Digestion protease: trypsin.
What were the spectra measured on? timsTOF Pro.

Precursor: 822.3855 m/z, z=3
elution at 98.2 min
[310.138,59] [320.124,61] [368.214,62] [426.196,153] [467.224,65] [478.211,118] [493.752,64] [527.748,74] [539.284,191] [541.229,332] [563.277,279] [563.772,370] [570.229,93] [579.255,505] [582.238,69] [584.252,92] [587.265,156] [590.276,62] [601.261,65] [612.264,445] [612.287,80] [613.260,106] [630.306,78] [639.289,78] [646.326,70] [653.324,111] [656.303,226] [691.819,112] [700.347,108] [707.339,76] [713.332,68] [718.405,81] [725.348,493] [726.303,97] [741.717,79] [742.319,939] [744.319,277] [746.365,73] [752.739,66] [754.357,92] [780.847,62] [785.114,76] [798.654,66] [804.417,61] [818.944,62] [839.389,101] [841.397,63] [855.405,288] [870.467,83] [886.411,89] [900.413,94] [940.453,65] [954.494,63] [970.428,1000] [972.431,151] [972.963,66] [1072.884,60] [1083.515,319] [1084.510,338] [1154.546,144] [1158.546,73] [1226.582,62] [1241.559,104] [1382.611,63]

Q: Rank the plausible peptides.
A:
#1 ADPQEAINC[Propionamide]LNAAIDIYTDMGR [0.99]

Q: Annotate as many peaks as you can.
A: 970.428 y(8), 742.319 y(6), 579.255 y(5), 725.348 b(7), 612.264 b(6), 1084.510 y(9) M+1, 541.229 b(5), 1083.515 y(9), 855.405 y(7), 539.284 int. PQEAI, 426.196 int. PQEA, 1154.546 y(10), 478.211 y(4), 653.324 int. PQEAIN, 839.389 b(8), 707.339 b(7)-H2O

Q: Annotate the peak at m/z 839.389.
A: m/z 839.389, ion b(8), the first 8 residues (ADPQEAIN), charge 1+.

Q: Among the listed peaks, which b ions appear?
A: b5, b6, b7 and b8.